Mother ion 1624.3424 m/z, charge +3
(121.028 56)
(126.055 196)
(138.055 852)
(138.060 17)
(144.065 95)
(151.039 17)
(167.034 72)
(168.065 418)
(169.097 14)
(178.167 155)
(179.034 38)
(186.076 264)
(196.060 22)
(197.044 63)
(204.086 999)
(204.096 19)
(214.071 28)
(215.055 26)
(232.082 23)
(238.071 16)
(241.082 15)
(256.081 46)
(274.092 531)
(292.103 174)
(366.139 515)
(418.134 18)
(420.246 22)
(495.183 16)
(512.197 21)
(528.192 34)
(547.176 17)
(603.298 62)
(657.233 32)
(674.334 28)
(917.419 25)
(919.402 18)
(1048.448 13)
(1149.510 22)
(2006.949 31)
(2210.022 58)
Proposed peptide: AVISMLNETMNEAPEETK carrying about 2864 Da of N-glycan of unsettled composition
Confidence in the match: good
Fragment assignments:
* 603.30 = y5
* 674.33 = y6
* 917.42 = y8
* 1048.45 = y9
* 1149.51 = y10
* 138.06 = oxonium HexNAc fragment
* 144.07 = oxonium HexNAc fragment
* 168.07 = oxonium HexNAc-2H2O
* 186.08 = oxonium HexNAc-H2O
* 204.09 = oxonium HexNAc
* 366.14 = oxonium HexHexNAc
* 512.20 = oxonium HexHexNAcFuc
* 528.19 = oxonium Hex2HexNAc
* 2006.95 = Y0
* 2210.02 = Y1
* 169.10 = int. AP

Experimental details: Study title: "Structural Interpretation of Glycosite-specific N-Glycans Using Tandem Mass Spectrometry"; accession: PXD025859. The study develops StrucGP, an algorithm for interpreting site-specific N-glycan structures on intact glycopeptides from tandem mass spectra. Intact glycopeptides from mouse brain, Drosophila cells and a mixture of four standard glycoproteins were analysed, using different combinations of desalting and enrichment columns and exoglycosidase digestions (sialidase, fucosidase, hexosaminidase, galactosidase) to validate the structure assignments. The sample: organism: Mus musculus; material: brain; treatment: untreated; extract: C18 desalting, MAX then HILIC glycopeptide enrichment. Protein cleavage by trypsin. These are HCD spectra acquired on Orbitrap Fusion Lumos.